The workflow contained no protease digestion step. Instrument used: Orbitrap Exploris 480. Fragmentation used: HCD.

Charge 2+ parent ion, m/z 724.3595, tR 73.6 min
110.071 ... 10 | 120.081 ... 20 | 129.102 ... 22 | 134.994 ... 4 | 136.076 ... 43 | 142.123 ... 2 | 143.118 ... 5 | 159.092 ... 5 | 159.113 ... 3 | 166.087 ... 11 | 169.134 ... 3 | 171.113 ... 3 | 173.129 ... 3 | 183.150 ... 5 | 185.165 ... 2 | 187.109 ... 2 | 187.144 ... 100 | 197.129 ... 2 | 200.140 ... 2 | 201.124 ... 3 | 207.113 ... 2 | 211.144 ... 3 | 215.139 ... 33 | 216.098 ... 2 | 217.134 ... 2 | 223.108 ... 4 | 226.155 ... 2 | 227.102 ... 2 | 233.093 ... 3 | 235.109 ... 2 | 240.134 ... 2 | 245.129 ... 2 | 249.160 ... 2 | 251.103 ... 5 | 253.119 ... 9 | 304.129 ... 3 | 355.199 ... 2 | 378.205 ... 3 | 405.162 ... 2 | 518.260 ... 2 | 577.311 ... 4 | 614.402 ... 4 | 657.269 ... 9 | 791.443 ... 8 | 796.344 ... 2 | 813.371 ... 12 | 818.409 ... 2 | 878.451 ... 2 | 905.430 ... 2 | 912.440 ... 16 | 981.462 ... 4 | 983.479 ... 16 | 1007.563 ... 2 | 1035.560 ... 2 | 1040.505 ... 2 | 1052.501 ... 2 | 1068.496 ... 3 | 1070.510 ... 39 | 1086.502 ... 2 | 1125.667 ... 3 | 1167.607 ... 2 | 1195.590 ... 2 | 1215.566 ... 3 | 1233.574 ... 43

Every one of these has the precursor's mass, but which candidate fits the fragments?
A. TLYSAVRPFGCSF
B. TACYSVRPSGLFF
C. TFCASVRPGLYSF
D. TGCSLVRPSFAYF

Option A: TLYSAVRPFGCSF.

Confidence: probable, 90%
Ion assignments: 166.087 (y1), 253.119 (y2), 657.269 (y6), 813.371 (y7), 912.440 (y8), 983.479 (y9), 1070.510 (y10), 1233.574 (y11), 215.139 (b2), 378.205 (b3), 791.443 (b7), 1035.560 (b9), 1195.590 (b11), 235.109 (y2-H2O), 796.344 (y7-NH3), 1052.501 (y10-H2O), 1215.566 (y11-H2O), 197.129 (b2-H2O), 518.260 (b5-H2O), 187.144 (a2), 1007.563 (a9), 1167.607 (a11), 143.118 (internal AV-CO), 171.113 (internal AV), 217.134 (internal PF-CO), 223.108 (internal YS-CO), 233.093 (internal YS-H2O), 245.129 (internal PF), 251.103 (internal YS), 405.162 (internal PFGC), 120.081 (F immonium), 136.076 (Y immonium)